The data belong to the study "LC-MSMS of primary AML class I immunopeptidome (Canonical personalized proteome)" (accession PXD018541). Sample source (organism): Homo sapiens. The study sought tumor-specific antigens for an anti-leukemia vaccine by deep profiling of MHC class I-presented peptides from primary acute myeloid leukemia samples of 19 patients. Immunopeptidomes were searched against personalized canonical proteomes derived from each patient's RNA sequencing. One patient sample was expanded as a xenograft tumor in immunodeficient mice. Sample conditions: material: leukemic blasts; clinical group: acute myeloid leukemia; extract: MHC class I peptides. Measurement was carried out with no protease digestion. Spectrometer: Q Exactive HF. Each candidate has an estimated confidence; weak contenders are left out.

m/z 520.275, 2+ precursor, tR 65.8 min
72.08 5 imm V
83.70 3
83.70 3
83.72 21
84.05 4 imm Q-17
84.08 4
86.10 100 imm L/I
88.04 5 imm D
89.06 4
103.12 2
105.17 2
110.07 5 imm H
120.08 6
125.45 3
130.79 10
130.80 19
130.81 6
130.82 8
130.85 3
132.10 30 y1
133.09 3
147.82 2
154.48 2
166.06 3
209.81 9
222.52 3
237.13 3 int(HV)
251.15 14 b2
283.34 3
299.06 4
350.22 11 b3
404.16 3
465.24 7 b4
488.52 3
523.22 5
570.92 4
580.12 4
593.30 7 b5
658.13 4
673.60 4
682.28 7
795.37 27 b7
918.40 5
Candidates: {"IHVDQSDLL": "99%"}
Calculated monoisotopic mass: 1038.5346 Da
Intensity explained: 57%
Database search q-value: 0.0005
Protein's organism: Homo sapiens
Precursor neutral mass: 1038.535 Da
Residues the ladder does not order: I1-H2, S6-D7